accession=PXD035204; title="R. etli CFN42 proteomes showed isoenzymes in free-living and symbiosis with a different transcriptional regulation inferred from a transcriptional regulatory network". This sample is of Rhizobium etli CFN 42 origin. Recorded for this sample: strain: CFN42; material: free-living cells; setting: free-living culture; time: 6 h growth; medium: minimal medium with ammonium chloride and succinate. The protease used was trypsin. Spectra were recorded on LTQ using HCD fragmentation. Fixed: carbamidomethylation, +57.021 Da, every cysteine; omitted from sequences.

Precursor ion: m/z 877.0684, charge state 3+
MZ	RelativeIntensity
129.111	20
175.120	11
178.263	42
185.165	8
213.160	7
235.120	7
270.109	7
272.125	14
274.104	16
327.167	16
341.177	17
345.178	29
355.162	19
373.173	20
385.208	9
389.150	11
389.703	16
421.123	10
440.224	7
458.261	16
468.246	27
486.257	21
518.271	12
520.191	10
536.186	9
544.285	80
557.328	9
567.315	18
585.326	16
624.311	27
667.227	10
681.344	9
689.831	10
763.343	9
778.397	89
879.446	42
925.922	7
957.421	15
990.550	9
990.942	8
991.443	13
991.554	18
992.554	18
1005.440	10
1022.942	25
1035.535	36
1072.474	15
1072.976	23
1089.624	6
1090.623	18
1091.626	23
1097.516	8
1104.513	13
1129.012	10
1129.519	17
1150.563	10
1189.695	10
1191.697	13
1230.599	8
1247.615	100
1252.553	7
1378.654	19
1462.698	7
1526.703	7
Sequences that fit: {"TN[Deamidated]GVLVMCEVM[Oxidation]MPDGVTPHPSNAR": "95%"}
Modified residues: deamidation on N2 and oxidation on M11; Molecular formula: C108H177N31O37S4; Calculated mass: 2628.1805 Da; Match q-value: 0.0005; Taxon: Rhizobium etli
Fragment annotation:
  175.120 y1
  185.165 internal VL-CO
  213.160 internal VL
  235.120 internal PH
  270.109 internal PDG
  272.125 internal N[Deamidated]GV
  274.104 b3
  341.177 y6(2+)
  345.178 a4
  355.162 b4-H2O
  373.173 b4
  385.208 internal N[Deamidated]GVL
  389.150 internal CEV
  389.703 y7(2+)
  421.123 internal MCE
  440.224 y8(2+)
  458.261 a5
  468.246 b5-H2O
  486.257 b5
  518.271 y10(2+)
  520.191 internal VMCE
  536.186 internal CEVM[Oxidation]
  544.285 y5
  557.328 a6
  567.315 b6-H2O
  585.326 b6
  624.311 y12(2+)
  681.344 y6
  689.831 y13(2+)
  763.343 y14(2+)
  778.397 y7
  879.446 y8
  957.421 y17(2+)
  990.942 y18-CH4SO(2+)
  991.443 y18-CH4SO(2+) 13C
  1005.440 b9
  1022.942 y18(2+)
  1035.535 y10
  1072.474 y19(2+)
  1072.976 y19(2+) 13C
  1104.513 b10
  1129.012 y20(2+)
  1129.519 y20(2+) 13C
  1150.563 y11
  1230.599 y12-NH3
  1247.615 y12
  1378.654 y13